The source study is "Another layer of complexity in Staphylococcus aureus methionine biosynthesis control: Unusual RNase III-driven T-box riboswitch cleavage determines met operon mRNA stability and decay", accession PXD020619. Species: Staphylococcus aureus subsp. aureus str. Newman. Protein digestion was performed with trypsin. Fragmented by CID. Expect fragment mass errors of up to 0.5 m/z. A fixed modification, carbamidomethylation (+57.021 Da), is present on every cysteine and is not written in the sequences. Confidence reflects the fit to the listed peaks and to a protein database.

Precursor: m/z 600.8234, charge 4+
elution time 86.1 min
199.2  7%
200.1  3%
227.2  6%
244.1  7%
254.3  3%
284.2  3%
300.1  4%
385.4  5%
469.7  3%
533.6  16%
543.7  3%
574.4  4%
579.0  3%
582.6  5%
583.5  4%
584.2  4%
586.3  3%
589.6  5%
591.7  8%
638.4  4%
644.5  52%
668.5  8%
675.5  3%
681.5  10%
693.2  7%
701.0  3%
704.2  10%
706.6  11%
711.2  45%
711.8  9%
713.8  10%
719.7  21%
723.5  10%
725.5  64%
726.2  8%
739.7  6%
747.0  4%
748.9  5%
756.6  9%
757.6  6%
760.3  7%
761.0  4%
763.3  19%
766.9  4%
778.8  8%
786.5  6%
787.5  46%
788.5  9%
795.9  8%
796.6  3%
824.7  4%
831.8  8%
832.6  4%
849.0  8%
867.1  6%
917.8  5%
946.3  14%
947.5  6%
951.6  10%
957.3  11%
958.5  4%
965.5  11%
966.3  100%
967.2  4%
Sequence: IINEPTAAALAYGLDK[+8.0142]TDK[+8.0142]DEK[+8.0142]
Chance of being right: 0.99
Modified residues: a heavy SILAC label on K16, a heavy SILAC label on K19 and a heavy SILAC label on K22
Formula: C86[13C]18H170N20[15N]6O37
Theoretical neutral mass: 2399.2646 Da
Error: -0.1 ppm
Explained intensity: 43%
Bond coverage: 8 of 21
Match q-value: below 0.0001
Species: Staphylococcus aureus
Neutral mass: 2399.264 Da
Peak labels:
ion	m/z
a2	199.2
b2	227.2
y2	284.2
b11^2+	533.6
y18^3+	644.5
y12^2+	704.2
b20^3+	706.6
y20^3+	725.5
y21^3+	763.3
y14^2+	795.9
y15^2+	831.8
y18^2+	966.3